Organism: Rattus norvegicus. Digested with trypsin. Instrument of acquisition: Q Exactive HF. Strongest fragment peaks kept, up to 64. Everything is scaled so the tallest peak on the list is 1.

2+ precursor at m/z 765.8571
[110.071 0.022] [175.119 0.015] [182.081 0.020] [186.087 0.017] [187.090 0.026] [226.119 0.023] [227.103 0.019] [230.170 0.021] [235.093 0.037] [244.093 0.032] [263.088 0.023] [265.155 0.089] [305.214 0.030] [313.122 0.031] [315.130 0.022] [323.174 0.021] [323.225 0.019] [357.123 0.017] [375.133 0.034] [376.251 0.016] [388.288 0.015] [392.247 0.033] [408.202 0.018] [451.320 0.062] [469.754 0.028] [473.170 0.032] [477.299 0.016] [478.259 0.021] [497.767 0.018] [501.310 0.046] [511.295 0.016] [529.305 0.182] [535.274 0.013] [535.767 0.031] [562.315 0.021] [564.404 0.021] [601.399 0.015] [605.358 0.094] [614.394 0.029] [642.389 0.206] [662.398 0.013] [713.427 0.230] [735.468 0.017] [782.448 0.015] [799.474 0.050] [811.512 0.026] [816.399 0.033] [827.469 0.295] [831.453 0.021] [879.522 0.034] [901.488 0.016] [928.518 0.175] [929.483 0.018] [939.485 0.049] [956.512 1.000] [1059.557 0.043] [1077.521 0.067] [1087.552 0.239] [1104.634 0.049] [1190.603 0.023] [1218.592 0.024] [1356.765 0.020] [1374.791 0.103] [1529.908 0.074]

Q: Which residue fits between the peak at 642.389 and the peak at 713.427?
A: The match is alanine (A): gap 71.038, residue mass 71.037.

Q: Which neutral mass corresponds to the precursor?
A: A neutral mass of 1529.700 Da follows from (m/z − 1.00728) × 2.

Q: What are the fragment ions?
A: 956.512: b6, 827.469: b5, 1087.552: b7, 713.427: b4, 642.389: b3, 529.305: b2, 928.518: a6, 799.474: a5, 939.485: b6-NH3, 501.310: a2, 1059.557: a7, 235.093: internal MM-CO, 375.133: internal NEM, 392.247: b1, 244.093: internal NE, 313.122: y2, 535.767: b7-NH3(2+), 305.214: whole tag, 614.394: a3, 469.754: b6-H2O(2+), 1218.592: b8, 1190.603: a8, 263.088: internal MM, 110.071: immonium H, 315.130: internal ANE, 182.081: y1, 186.087: internal AN, 357.123: internal NEM-H2O, 511.295: b2-H2O, 535.274: b7-H2O(2+)

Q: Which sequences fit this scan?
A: (+304.21)-SHLANEMMMY [99%]

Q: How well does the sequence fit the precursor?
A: Calculated m/z 765.8573 implies an error of -0.3 ppm.

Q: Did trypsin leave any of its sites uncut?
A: Missed cleavages: none.

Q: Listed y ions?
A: y1 and y2.